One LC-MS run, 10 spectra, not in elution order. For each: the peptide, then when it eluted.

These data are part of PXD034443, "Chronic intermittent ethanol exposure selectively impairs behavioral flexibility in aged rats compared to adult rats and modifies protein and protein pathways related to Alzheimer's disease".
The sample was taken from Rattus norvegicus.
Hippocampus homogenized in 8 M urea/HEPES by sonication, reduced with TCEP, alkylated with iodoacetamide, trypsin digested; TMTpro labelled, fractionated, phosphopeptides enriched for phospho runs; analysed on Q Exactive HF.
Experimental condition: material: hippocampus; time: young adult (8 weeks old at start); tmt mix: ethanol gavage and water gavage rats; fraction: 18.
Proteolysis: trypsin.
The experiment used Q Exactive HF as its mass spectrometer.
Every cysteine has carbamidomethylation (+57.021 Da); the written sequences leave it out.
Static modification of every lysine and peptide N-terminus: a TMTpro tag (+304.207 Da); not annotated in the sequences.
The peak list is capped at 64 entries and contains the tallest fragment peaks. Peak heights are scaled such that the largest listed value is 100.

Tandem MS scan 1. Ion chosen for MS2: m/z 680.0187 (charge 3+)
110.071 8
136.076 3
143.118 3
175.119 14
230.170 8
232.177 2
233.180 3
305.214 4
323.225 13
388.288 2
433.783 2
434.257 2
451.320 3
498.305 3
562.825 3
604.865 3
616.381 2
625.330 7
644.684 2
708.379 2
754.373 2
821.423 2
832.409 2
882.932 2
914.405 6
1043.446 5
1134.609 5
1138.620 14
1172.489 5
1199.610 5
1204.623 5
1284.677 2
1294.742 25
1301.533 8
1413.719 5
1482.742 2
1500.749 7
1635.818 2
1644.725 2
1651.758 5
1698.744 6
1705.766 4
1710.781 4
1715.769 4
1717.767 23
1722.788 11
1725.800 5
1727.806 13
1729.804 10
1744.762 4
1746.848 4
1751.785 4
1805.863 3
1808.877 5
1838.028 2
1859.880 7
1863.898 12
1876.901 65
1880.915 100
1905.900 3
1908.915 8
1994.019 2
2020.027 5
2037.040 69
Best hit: KEEECESYTVR (confidence 0.99)
Fragment ions:
| m/z | ion |
|---|---|
| 136.076 | Imm-Y |
| 175.119 | y1 |
| 305.214 | tag ion |
| 433.783 | b2^2+ |
| 498.305 | b3^2+ |
| 562.825 | b4^2+ |
| 625.330 | y5 |
| 754.373 | y6 |
| 832.409 | b8^2+ |
| 882.932 | b9^2+ |
| 914.405 | y7 |
| 1043.446 | y8 |
| 1172.489 | y9 |
| 1284.677 | b5 |
| 1301.533 | y10 |
| 1413.719 | b6 |
| 1482.742 | b7-18 |
| 1500.749 | b7 |
| 1746.848 | b9-18 |
Retention time: 31.7 min

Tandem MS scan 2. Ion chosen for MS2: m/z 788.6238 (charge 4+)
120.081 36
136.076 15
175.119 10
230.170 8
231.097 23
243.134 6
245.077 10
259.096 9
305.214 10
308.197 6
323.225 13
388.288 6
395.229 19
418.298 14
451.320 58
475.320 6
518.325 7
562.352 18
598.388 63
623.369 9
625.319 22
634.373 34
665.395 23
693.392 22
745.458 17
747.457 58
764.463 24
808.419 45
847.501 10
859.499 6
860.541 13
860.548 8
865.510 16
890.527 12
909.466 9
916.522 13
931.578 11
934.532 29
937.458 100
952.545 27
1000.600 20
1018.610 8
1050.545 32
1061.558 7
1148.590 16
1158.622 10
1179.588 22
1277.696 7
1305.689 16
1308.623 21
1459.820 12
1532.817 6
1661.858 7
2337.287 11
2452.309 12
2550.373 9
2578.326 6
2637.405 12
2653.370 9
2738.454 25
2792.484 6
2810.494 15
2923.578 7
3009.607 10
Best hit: IGSMDELEEGESYVCSSDNFFK (confidence 0.99)
Fragment ions:
| m/z | ion |
|---|---|
| 120.081 | Imm-F |
| 136.076 | Imm-Y |
| 243.134 | int. EL |
| 245.077 | int. DE |
| 305.214 | tag ion |
| 418.298 | b1 |
| 451.320 | y1 |
| 475.320 | b2 |
| 562.352 | b3 |
| 598.388 | y2 |
| 665.395 | a4 |
| 693.392 | b4 |
| 745.458 | y3 |
| 808.419 | b5 |
| 859.499 | y4 |
| 909.466 | a6 |
| 937.458 | b6 |
| 1050.545 | b7 |
| 1061.558 | y6 |
| 1148.590 | y7 |
| 1179.588 | b8 |
| 1308.623 | b9 |
Retention time: 92.9 min

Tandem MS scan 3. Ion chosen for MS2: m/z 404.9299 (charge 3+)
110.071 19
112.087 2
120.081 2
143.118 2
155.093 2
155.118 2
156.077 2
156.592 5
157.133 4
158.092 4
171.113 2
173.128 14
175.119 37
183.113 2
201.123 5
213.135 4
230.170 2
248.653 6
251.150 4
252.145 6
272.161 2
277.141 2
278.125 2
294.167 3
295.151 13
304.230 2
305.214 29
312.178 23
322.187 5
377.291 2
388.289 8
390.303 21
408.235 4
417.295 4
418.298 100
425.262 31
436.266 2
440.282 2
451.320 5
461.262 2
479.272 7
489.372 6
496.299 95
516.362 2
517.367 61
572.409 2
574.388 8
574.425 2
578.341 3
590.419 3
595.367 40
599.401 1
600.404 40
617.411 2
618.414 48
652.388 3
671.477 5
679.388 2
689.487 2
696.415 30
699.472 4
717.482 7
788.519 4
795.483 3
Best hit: LVTVALHR (confidence 0.99)
Fragment ions:
| m/z | ion |
|---|---|
| 110.071 | Imm-H |
| 112.087 | Imm-R-17 |
| 143.118 | int. VA-28 |
| 156.592 | y2^2+ |
| 158.092 | y1-17 |
| 171.113 | int. VA |
| 173.128 | int. VT-28 |
| 175.119 | y1 |
| 183.113 | int. VT-18 |
| 201.123 | int. VT |
| 213.135 | y3^2+ |
| 248.653 | y4^2+ |
| 251.150 | int. LH |
| 272.161 | int. TVA |
| 294.167 | y2-18 |
| 295.151 | y2-17 |
| 305.214 | tag ion |
| 312.178 | y2 |
| 322.187 | int. ALH |
| 390.303 | a1 |
| 408.235 | y3-17 |
| 418.298 | b1 |
| 425.262 | y3 |
| 479.272 | y4-17 |
| 489.372 | a2 |
| 496.299 | y4 |
| 517.367 | b2 |
| 578.341 | y5-17 |
| 590.419 | a3 |
| 595.367 | y5 |
| 600.404 | b3-18 |
| 618.414 | b3 |
| 679.388 | y6-17 |
| 689.487 | a4 |
| 696.415 | y6 |
| 699.472 | b4-18 |
| 717.482 | b4 |
| 788.519 | b5 |
| 795.483 | y7 |
Retention time: 49.7 min

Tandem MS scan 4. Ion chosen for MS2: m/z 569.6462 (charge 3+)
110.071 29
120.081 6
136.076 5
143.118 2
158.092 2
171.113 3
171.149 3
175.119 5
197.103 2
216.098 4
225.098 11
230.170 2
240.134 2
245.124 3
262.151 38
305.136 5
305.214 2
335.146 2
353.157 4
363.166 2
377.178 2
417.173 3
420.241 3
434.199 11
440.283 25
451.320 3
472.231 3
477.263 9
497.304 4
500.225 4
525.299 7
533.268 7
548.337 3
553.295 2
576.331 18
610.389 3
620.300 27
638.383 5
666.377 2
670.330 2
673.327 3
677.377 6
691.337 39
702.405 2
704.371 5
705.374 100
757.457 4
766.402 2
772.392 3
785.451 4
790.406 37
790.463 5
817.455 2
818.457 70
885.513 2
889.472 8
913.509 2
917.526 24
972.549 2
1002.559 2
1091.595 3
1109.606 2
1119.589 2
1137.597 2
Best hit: DGVELVVASVGDSR (confidence 0.99)
Fragment ions:
| m/z | ion |
|---|---|
| 143.118 | int. VA-28 |
| 158.092 | y1-17 |
| 171.113 | int. VA |
| 175.119 | y1 |
| 245.124 | y2-17 |
| 262.151 | y2 |
| 305.214 | tag ion |
| 377.178 | y3 |
| 417.173 | y4-17 |
| 420.241 | b1 |
| 434.199 | y4 |
| 477.263 | b2 |
| 533.268 | y5 |
| 548.337 | a3 |
| 576.331 | b3 |
| 620.300 | y6 |
| 673.327 | y7-18 |
| 677.377 | a4 |
| 691.337 | y7 |
| 705.374 | b4 |
| 772.392 | y8-18 |
| 790.406 | y8 |
| 790.463 | a5 |
| 818.457 | b5 |
| 889.472 | y9 |
| 917.526 | b6 |
| 1002.559 | y10 |
Retention time: 74.2 min

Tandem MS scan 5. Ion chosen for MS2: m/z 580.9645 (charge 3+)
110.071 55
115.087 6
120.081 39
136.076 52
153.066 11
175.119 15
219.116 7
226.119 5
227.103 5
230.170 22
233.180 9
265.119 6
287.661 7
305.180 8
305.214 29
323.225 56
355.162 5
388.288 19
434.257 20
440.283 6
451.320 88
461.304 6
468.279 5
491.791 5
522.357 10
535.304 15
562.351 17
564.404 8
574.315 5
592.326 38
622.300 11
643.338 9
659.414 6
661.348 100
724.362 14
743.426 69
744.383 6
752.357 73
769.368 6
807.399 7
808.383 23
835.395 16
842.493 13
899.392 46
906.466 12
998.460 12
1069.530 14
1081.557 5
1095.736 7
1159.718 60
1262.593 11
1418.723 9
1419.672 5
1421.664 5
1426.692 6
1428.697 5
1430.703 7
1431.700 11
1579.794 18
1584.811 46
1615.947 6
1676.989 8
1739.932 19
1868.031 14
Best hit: ETGCM[Oxidation]VYEK (confidence 0.99)
Fragment ions:
| m/z | ion |
|---|---|
| 136.076 | Imm-Y |
| 305.214 | tag ion |
| 434.257 | b1 |
| 451.320 | y1 |
| 535.304 | b2 |
| 562.351 | y2-18 |
| 574.315 | b3-18 |
| 592.326 | b3 |
| 724.362 | a4 |
| 743.426 | y3 |
| 752.357 | b4 |
| 835.395 | b5-64 |
| 842.493 | y4 |
| 899.392 | b5 |
| 998.460 | b6 |
Retention time: 39.4 min

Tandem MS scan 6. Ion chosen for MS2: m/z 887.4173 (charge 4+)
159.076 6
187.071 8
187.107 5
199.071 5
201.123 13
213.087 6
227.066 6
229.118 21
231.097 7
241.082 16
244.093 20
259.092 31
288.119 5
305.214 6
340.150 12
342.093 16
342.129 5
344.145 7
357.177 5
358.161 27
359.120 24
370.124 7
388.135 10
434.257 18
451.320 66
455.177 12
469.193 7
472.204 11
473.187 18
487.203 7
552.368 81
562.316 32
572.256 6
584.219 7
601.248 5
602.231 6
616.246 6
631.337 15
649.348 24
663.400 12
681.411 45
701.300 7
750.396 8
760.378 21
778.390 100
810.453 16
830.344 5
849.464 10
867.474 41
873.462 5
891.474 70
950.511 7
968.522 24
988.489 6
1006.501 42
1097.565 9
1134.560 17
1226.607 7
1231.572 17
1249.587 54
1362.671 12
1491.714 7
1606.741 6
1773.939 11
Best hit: EQSELDQDLEDVEEVEEEETGEETK (confidence 0.99)
Fragment ions:
| m/z | ion |
|---|---|
| 159.076 | int. TG |
| 187.071 | int. GE |
| 201.123 | int. LD-28 |
| 213.087 | int. ET-18 |
| 229.118 | int. LD |
| 231.097 | int. ET |
| 241.082 | int. EE-18 |
| 244.093 | int. DQ |
| 259.092 | int. EE |
| 288.119 | int. ETG |
| 305.214 | tag ion |
| 340.150 | int. ELD-18 |
| 344.145 | int. EDV |
| 357.177 | int. LDQ |
| 358.161 | int. ELD |
| 359.120 | int. DQD |
| 370.124 | int. EEE-18 |
| 388.135 | int. EEE |
| 434.257 | b1 |
| 451.320 | y1 |
| 472.204 | int. LDQD |
| 473.187 | int. DLED |
| 487.203 | int. EEVE |
| 552.368 | y2 |
| 562.316 | b2 |
| 631.337 | b3-18 |
| 649.348 | b3 |
| 663.400 | y3-18 |
| 681.411 | y3 |
| 750.396 | a4 |
| 760.378 | b4-18 |
| 778.390 | b4 |
| 810.453 | y4 |
| 849.464 | y5-18 |
| 867.474 | y5 |
| 873.462 | b5-18 |
| 891.474 | b5 |
| 950.511 | y6-18 |
| 968.522 | y6 |
| 988.489 | b6-18 |
| 1006.501 | b6 |
| 1097.565 | y7 |
| 1134.560 | b7 |
| 1226.607 | y8 |
| 1231.572 | b8-18 |
| 1249.587 | b8 |
| 1362.671 | b9 |
| 1491.714 | b10 |
| 1606.741 | b11 |
Retention time: 91.1 min

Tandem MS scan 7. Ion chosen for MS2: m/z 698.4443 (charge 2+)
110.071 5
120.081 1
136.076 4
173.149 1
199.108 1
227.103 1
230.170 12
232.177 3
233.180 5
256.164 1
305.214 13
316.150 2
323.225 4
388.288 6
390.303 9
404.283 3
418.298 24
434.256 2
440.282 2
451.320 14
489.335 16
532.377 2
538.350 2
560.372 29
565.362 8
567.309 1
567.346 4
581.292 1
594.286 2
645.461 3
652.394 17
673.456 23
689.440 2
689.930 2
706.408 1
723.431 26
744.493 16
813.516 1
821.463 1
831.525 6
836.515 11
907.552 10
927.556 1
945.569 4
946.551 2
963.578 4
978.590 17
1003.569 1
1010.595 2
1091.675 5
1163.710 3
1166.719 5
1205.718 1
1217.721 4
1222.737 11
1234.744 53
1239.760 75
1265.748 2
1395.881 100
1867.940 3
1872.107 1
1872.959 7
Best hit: LAAIASNK (confidence 0.99)
Fragment ions:
| m/z | ion |
|---|---|
| 256.164 | int. AAI |
| 305.214 | tag ion |
| 390.303 | a1 |
| 418.298 | b1 |
| 451.320 | y1 |
| 489.335 | b2 |
| 532.377 | a3 |
| 560.372 | b3 |
| 565.362 | y2 |
| 645.461 | a4 |
| 652.394 | y3 |
| 673.456 | b4 |
| 689.440 | parent-18^2+ |
| 689.930 | parent-17^2+ |
| 706.408 | y4-17 |
| 723.431 | y4 |
| 744.493 | b5 |
| 813.516 | b6-18 |
| 831.525 | b6 |
| 836.515 | y5 |
| 907.552 | y6 |
| 927.556 | b7-18 |
| 945.569 | b7 |
| 978.590 | y7 |
| 1395.881 | parent |
Retention time: 56.8 min

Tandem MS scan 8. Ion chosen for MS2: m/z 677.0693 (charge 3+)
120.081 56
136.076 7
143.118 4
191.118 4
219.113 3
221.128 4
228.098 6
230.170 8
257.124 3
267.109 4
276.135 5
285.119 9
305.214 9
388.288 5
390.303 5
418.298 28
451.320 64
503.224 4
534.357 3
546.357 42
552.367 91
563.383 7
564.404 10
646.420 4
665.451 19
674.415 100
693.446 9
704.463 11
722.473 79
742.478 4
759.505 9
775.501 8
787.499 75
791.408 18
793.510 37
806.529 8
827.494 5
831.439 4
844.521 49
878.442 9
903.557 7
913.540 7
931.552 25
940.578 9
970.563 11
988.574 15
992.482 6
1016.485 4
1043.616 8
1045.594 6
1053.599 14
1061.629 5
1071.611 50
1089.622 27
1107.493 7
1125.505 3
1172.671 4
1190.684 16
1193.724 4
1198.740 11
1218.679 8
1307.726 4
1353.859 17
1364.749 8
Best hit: IQQLGSGTFAGLTK (confidence 0.99)
Fragment ions:
| m/z | ion |
|---|---|
| 120.081 | Imm-F |
| 191.118 | int. FA-28 |
| 219.113 | int. FA |
| 257.124 | int. QQ |
| 276.135 | int. FAG |
| 305.214 | tag ion |
| 390.303 | a1 |
| 418.298 | b1 |
| 451.320 | y1 |
| 534.357 | y2-18 |
| 546.357 | b2 |
| 552.367 | y2 |
| 646.420 | a3 |
| 665.451 | y3 |
| 674.415 | b3 |
| 704.463 | y4-18 |
| 722.473 | y4 |
| 759.505 | a4 |
| 775.501 | y5-18 |
| 787.499 | b4 |
| 793.510 | y5 |
| 827.494 | b5-17 |
| 844.521 | b5 |
| 903.557 | a6 |
| 913.540 | b6-18 |
| 931.552 | b6 |
| 940.578 | y6 |
| 970.563 | b7-18 |
| 988.574 | b7 |
| 1061.629 | a8 |
| 1071.611 | b8-18 |
| 1089.622 | b8 |
| 1218.679 | b9-18 |
| 1307.726 | b10 |
| 1364.749 | b11 |
Retention time: 79.0 min

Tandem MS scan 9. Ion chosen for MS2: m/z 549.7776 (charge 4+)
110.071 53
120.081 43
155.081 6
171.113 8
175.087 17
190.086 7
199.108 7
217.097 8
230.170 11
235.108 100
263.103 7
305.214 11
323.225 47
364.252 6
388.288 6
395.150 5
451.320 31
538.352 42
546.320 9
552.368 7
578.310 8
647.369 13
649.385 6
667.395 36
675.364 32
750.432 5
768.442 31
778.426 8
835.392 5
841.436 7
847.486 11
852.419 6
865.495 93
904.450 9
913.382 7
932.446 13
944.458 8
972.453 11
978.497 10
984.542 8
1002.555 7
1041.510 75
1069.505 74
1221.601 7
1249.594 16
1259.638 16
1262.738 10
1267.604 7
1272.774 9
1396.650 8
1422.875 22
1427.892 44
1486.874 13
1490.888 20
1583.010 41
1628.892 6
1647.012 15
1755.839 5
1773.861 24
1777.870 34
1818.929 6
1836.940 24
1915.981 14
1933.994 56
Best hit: DFPGSEPCHPTESK (confidence 0.99)
Fragment ions:
| m/z | ion |
|---|---|
| 110.071 | Imm-H |
| 120.081 | Imm-F |
| 305.214 | tag ion |
| 395.150 | int. PCH |
| 451.320 | y1 |
| 538.352 | y2 |
| 649.385 | y3-18 |
| 667.395 | y3 |
| 750.432 | y4-18 |
| 768.442 | y4 |
| 847.486 | y5-18 |
| 865.495 | y5 |
| 984.542 | y6-18 |
| 1002.555 | y6 |
| 1259.638 | y8 |
Retention time: 32.7 min

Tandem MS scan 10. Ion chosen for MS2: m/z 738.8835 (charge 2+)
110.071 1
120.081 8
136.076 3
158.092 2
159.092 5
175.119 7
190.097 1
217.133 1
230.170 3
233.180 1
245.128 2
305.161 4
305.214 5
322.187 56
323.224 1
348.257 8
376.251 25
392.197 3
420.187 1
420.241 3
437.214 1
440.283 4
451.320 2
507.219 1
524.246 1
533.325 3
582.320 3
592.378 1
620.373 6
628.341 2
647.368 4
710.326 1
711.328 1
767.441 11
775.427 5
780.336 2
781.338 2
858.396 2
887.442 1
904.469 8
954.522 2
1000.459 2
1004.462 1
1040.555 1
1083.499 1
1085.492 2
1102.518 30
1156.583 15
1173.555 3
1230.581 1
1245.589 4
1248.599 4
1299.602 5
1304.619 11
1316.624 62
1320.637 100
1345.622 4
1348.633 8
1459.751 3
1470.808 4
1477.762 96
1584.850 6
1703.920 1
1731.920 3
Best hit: APFFWSDFR (confidence 0.99)
Fragment ions:
| m/z | ion |
|---|---|
| 120.081 | Imm-F |
| 158.092 | y1-17 |
| 159.092 | Imm-W |
| 175.119 | y1 |
| 305.161 | y2-17 |
| 305.214 | tag ion |
| 322.187 | y2 |
| 348.257 | a1 |
| 376.251 | b1 |
| 392.197 | int. PFF |
| 420.187 | y3-17 |
| 437.214 | y3 |
| 507.219 | y4-17 |
| 524.246 | y4 |
| 592.378 | a3 |
| 620.373 | b3 |
| 710.326 | y5 |
| 767.441 | b4 |
| 780.336 | int. PFFWSD |
| 1004.462 | y7 |
| 1040.555 | b6 |
| 1083.499 | y8-18 |
Retention time: 89.7 min